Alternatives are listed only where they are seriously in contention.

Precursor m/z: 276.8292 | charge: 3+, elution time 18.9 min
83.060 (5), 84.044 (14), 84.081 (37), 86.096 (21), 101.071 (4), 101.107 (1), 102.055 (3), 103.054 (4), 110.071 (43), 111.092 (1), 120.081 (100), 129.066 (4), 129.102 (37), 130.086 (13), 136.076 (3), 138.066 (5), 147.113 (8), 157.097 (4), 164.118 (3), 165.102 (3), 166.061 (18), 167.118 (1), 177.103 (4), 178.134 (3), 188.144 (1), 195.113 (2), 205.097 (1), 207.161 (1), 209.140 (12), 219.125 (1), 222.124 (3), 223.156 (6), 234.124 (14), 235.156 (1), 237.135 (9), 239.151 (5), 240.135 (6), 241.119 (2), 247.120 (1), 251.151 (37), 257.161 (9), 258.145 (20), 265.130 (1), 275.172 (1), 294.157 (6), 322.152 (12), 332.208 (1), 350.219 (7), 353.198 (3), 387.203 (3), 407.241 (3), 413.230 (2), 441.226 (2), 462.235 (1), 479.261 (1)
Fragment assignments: 147.113: y1 +K, 275.172: y2 +Q, 479.261: y4 +GF, 240.135: y4^2, 251.151: b2 +IH, 350.219: b3 +V, 407.241: b4 +G, 129.102: y1-H2O, 130.086: y1-NH3, 257.161: y2-H2O, 258.145: y2-NH3, 462.235: y4-NH3, 332.208: b3-H2O, 223.156: a2, 157.097: internal VG, 177.103: internal GF-CO, 205.097: internal GF, 209.140: internal HV-CO, 237.135: internal HV, 294.157: internal HVG, 441.226: internal HVGF, 84.044: imm Q-NH3, 84.081: imm K-NH3, 86.096: imm L/I, 101.071: imm Q, 101.107: imm K, 110.071: imm H, 120.081: imm F
Candidates, best first:
* IHVGFQK [99%]
Formula: C39H61N11O9 | Calculated monoisotopic mass: 827.4654 Da | Error: +0.5 ppm | Explained intensity: 79% | Bond coverage: 5 of 6 | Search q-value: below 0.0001 | From protein: U1 snRNP-associated protein Usp106, putative (TGME49_262960, A0A125YN00) | Residues: 210-216 | Taxon: Toxoplasma gondii | Neutral mass: 827.466 Da | Residues the ladder does not order: I1-H2

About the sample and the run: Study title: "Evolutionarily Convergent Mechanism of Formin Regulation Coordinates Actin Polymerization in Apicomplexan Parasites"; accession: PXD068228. The biological source of the sample is Toxoplasma gondii ME49. Sample details: strain: ME49; extract: in-gel tryptic digest. The peptides result from digestion with trypsin. Which instrument? Orbitrap Eclipse.